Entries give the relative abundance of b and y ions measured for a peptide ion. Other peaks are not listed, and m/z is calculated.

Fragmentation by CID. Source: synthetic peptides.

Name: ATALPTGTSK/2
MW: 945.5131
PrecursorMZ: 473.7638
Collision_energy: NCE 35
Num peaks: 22
147.113 2 y1
173.092 87 b2
234.145 12 y2
244.129 111 b3
247.134 1 y5^2
295.661 78 y6^2
335.193 3 y3
352.203 10 y7^2
357.213 434 b4
387.721 50 y8^2
392.214 13 y4
438.245 39 y9^2
454.266 7 b5
493.262 14 y5
555.314 8 b6
590.314 999 y6
612.335 2 b7
703.398 179 y7
713.383 11 b8
774.436 461 y8
800.415 6 b9
875.483 3 y9

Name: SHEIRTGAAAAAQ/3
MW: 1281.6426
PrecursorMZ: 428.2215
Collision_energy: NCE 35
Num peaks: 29
147.076 135 y1
218.114 58 y2
225.098 8 b2
234.116 1 b4^2
289.151 9 y3
312.167 2 b5^2
354.141 5 b3
360.188 2 y4
391.201 2 b7^2
408.720 4 y9^2
431.225 1 y5
462.238 18 b9^2
465.262 3 y10^2
467.225 1 b4
497.757 102 b10^2
502.262 2 y6
529.783 5 y11^2
533.275 575 b11^2
568.794 999 b12^2
598.313 1 y12^2
623.326 1 b5
660.331 1 y8
724.374 1 b6
781.395 1 b7
852.432 1 b8
923.469 1 b9
929.516 1 y10
994.506 1 b10
1065.544 1 b11

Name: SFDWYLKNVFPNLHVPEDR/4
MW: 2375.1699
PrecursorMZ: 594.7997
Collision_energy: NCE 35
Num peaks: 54
175.119 7 y1
235.108 51 b2
251.461 1 y6^3
289.156 4 y7^3
290.146 12 y2
308.158 7 y5^2
327.170 2 y8^3
350.135 50 b3
359.521 23 y9^3
408.544 20 y10^3
419.188 3 y3
433.230 1 y7^2
470.732 15 b7^2
479.581 6 y12^3
490.251 21 y8^2
516.241 58 y4
522.279 23 y13^3
527.753 48 b8^2
536.214 25 b4
538.778 634 y9^2
559.974 28 y14^3
577.287 155 b9^2
612.312 303 y10^2
614.328 79 y15^3
615.310 30 y5
650.822 101 b10^2
653.337 7 b16^3
661.846 40 y11^2
676.355 154 y16^3
696.351 16 b17^3
699.277 15 b5
699.348 15 b11^2
714.697 999 y17^3
718.868 144 y12^2
752.369 8 y6
756.370 15 b12^2
763.720 27 y18^3
782.915 11 y13^2
812.361 40 b6
839.457 39 y14^2
865.453 4 y7
881.441 2 b14^2
920.989 4 y15^2
930.975 4 b15^2
940.456 15 b7
979.496 1 y8
979.502 1 b16^2
1014.029 1 y16^2
1054.499 23 b8
1071.542 2 y17^2
1076.548 4 y9
1101.536 1 b18^2
1153.568 40 b9
1300.636 8 b10

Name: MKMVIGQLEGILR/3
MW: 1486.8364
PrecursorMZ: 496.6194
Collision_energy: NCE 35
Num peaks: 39
144.605 1 y2^2
175.119 81 y1
196.095 2 b3^2
201.147 15 y3^2
229.658 7 y4^2
245.629 6 b4^2
260.143 79 b2
288.203 170 y2
294.179 43 y5^2
302.171 11 b5^2
330.682 9 b6^2
350.721 180 y6^2
391.183 24 b3
394.712 151 b7^2
401.287 106 y3
443.261 609 y8^2
451.254 269 b8^2
458.309 999 y4
490.252 136 b4
515.775 312 b9^2
544.286 74 b10^2
549.338 40 y10^2
587.351 861 y5
600.828 64 b11^2
603.336 514 b5
614.858 150 y11^2
657.370 46 b12^2
660.357 75 b6
678.905 128 y12^2
700.435 395 y6
788.416 262 b7
828.494 18 y7
885.515 42 y8
901.500 78 b8
998.599 6 y9
1030.542 4 b9
1087.564 6 b10
1097.668 1 y10
1200.648 2 b11

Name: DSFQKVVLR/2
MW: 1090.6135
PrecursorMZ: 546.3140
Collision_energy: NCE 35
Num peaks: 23
175.119 65 y1
203.066 12 b2
243.674 1 y4^2
288.203 89 y2
307.721 9 y5^2
350.135 28 b3
353.182 3 b6^2
371.750 31 y6^2
387.271 274 y3
402.716 1 b7^2
445.285 338 y7^2
459.258 7 b8^2
478.193 44 b4
486.340 492 y4
488.801 999 y8^2
606.288 20 b5
614.435 472 y5
705.357 94 b6
742.493 259 y6
804.425 48 b7
889.562 42 y7
917.509 51 b8
976.594 1 y8

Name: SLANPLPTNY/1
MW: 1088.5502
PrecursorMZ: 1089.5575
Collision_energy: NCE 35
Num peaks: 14
296.124 1 y2
386.203 18 b4
397.172 18 y3
483.256 25 b5
494.225 999 y4
596.340 453 b6
607.309 40 y5
693.393 27 b7
704.361 882 y6
794.441 72 b8
818.404 341 y7
889.441 88 y8
908.484 295 b9
1002.525 4 y9

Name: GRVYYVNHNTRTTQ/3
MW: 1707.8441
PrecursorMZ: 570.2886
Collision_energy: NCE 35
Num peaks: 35
214.130 25 b2
248.124 32 y2
253.140 4 y4^2
313.198 13 b3
320.166 16 b5^2
349.172 14 y3
369.700 22 b6^2
426.722 14 b7^2
429.215 492 y7^2
476.262 49 b4
486.236 459 y8^2
495.251 544 b8^2
505.273 101 y4
535.771 54 y9^2
552.273 316 b9^2
602.797 40 b10^2
606.321 489 y5
617.302 44 y10^2
639.325 241 b5
680.847 102 b11^2
698.834 64 y11^2
720.363 999 y6
731.371 85 b12^2
738.393 308 b6
748.368 133 y12^2
781.895 347 b13^2
826.419 2 y13^2
852.436 622 b7
857.422 173 y7
971.465 83 y8
989.495 10 b8
1070.534 2 y9
1103.538 1 b9
1204.586 3 b10
1233.597 1 y10

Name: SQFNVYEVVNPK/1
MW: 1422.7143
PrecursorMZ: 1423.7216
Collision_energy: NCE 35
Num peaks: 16
457.277 152 y4
477.209 96 b4
556.345 488 y5
576.278 579 b5
685.388 283 y6
739.341 186 b6
848.451 572 y7
868.384 347 b7
947.520 159 y8
967.452 970 b8
1061.563 158 y9
1066.520 999 b9
1180.563 497 b10
1208.631 239 y10
1277.616 62 b11
1336.690 11 y11

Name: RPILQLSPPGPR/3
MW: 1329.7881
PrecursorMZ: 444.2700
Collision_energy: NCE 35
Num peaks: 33
127.584 1 b2^2
165.100 1 y3^2
175.119 3 y1
184.126 1 b3^2
213.627 11 y4^2
240.668 4 b4^2
254.161 11 b2
262.153 429 y5^2
272.172 3 y2
304.698 71 b5^2
305.669 68 y6^2
329.193 6 y3
361.240 221 b6^2
362.211 33 y7^2
367.245 14 b3
404.756 999 b7^2
426.240 175 y8^2
426.246 175 y4
453.282 35 b8^2
480.329 31 b4
482.782 4 y9^2
523.299 558 y5
530.319 5 b10^2
539.324 6 y10^2
578.846 3 b11^2
587.851 2 y11^2
608.388 74 b5
610.331 116 y6
721.472 65 b6
723.415 55 y7
808.504 148 b7
851.473 1 y8
905.557 1 b8

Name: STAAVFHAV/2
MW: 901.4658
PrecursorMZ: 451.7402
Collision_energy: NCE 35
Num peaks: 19
189.087 342 b2
189.123 342 y2
260.124 115 b3
322.182 1 y6^2
326.182 115 y3
331.161 303 b4
357.682 143 b7^2
357.700 143 y7^2
393.201 68 b8^2
408.224 15 y8^2
430.230 568 b5
473.251 932 y4
572.319 513 y5
577.298 70 b6
643.356 414 y6
714.357 999 b7
714.393 999 y7
785.394 60 b8
815.441 4 y8

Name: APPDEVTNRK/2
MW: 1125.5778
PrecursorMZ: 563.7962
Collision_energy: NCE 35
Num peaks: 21
169.097 58 b2
266.150 12 b3
303.214 16 y2
373.711 31 y6^2
381.177 71 b4
417.257 73 y3
431.225 11 y7^2
479.751 513 y8^2
490.743 73 b9^2
510.219 82 b5
518.305 138 y4
528.278 999 y9^2
609.288 71 b6
617.373 102 y5
710.336 22 b7
746.416 170 y6
824.378 12 b8
861.442 101 y7
958.495 859 y8
980.480 43 b9
1055.548 12 y9